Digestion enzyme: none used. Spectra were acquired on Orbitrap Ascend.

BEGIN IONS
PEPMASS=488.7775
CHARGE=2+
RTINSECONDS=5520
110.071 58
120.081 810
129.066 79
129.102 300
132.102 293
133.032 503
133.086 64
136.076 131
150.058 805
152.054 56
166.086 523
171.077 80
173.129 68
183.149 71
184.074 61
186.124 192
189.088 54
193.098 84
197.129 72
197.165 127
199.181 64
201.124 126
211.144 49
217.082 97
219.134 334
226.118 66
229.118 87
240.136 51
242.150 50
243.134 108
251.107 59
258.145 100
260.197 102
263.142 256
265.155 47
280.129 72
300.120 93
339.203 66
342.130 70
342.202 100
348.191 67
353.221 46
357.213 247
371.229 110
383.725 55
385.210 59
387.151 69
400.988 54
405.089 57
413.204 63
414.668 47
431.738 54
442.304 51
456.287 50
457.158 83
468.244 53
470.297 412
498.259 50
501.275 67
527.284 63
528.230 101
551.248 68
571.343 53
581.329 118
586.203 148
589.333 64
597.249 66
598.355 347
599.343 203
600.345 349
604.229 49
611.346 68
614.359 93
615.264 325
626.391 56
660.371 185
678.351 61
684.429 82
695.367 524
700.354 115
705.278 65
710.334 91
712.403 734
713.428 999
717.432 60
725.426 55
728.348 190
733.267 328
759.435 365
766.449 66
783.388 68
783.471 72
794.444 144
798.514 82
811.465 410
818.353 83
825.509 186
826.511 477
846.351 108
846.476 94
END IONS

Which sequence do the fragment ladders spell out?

Precursor record: m/z 488.7775 | charge 2+ | neutral mass 975.540 Da.

Start at 1.007 (a proton) and follow the b series from the N-terminus:
b(n) 357.213: +356.206 = an open gap
b(n) 470.297: +113.084 = L/I
b(n) 598.355: +128.058 = Q
b(n) 712.403: +114.048 = N
b(n) 811.465: +99.062 = V
From the end of the b ladder to the whole peptide (MH+, less water): 147.07 = F

So far the sequence reads [gap 356.206]LQNVF, with masses in place of the unread parts. L stands for leucine or isoleucine, which have the same mass.

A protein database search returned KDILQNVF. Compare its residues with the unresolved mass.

The gap of 356.206 is KDI, calculated 356.206.
Calculated mass 975.539 Da; observed 975.540 Da.

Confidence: secure
Peak identities: F immonium = 120.081 | y_1 = 166.086 | b_2-H2O = 226.118 | y_2 = 265.155 | b_3-H2O = 339.203 | int(DIL) = 342.202 | b_6-NH3²⁺ = 348.191 | b_3 = 357.213 | a_4 = 442.304 | b_4 = 470.297 | b_5-NH3 = 581.329 | b_5 = 598.355 | b_6-NH3 = 695.367 | b_6 = 712.403 | a_7 = 783.471 | b_7-NH3 = 794.444 | b_7 = 811.465